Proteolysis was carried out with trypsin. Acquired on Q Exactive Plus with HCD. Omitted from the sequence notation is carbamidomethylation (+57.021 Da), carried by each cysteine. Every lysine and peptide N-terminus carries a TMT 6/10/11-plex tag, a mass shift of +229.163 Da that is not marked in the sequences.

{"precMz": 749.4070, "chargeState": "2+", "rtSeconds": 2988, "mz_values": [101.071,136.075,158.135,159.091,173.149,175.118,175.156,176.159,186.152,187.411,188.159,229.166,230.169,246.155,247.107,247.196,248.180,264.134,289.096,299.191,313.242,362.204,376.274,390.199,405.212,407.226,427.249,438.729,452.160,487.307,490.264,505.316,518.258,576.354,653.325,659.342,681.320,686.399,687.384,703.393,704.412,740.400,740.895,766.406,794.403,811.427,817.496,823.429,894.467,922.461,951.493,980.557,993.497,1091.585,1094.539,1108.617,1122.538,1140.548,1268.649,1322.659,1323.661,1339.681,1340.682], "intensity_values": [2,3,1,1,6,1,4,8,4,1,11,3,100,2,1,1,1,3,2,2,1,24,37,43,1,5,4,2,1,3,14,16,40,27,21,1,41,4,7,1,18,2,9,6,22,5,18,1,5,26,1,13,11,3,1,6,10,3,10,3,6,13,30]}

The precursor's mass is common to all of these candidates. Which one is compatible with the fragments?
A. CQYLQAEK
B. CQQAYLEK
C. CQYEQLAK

CQYLQAEK, choice A. A count of matched b and y ions gives 14 for A, 8 for B and 8 for C.

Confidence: 0.99
Fragment matches: intact tag at 230.169, b1 at 390.199, b3 at 681.320, b2 at 518.258, y1 at 376.274, y3 at 576.354, b5 at 922.461, a1 at 362.204, b4 at 794.403, a3 at 653.325, y4 at 704.412, y5 at 817.496, y2 at 505.316, a2 at 490.264, y6 at 980.557, b6 at 993.497, b7 at 1122.538, p-NH3(2+) at 740.895, y4-NH3 at 687.384, y7 at 1108.617, a4 at 766.406, a5 at 894.467, y4-H2O at 686.399, imm. Y at 136.075, y2-H2O at 487.307, y7-NH3 at 1091.585, imm. Q at 101.071, p-H2O(2+) at 740.400, QYL internal at 405.212, a7 at 1094.539